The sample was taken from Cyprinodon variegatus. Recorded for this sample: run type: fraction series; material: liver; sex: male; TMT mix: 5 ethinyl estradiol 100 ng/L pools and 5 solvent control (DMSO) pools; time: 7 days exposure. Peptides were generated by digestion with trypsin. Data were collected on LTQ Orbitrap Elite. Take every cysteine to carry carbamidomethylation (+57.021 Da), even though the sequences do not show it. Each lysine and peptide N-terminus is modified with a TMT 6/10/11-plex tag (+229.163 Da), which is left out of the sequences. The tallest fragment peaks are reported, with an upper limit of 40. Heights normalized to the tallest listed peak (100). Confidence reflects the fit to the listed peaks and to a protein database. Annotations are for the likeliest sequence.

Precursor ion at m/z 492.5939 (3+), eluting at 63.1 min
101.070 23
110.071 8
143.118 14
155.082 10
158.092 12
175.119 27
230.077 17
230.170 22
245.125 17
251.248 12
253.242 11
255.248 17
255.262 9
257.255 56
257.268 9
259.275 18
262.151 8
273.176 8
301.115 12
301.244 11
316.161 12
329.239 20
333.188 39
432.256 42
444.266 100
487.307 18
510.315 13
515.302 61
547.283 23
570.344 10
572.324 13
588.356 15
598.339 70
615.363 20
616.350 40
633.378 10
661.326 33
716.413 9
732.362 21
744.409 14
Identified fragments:
- b2, 444.266
- b4-H2O, 598.339
- b3, 515.302
- y4, 432.256
- b4, 616.350
- y3, 333.188
- y6, 661.326
- y1, 175.119
- y5, 547.283
- immonium Q, 101.070
- tag ion, 230.170
- y7, 732.362
- b1, 329.239
- a3, 487.307
- y2-NH3, 245.125
- internal ND, 230.077
- a4, 588.356
- b5, 744.409
- y3-NH3, 316.161
- internal AND, 301.115
- y1-NH3, 158.092
- a1, 301.244
- a5, 716.413
- y2, 262.151
Top hit: VDATQANDVASR (prob. 99%)
Modified residues: only the fixed ones
Monoisotopic mass: 1474.7579 Da
Intensity explained: 74%
Source protein: Protein disulfide-isomerase A4 (A0A3Q2CL01)
Location: 112-123
Species: Cyprinodon variegatus
Measured neutral mass: 1474.760 Da
Stretches of unproven order: none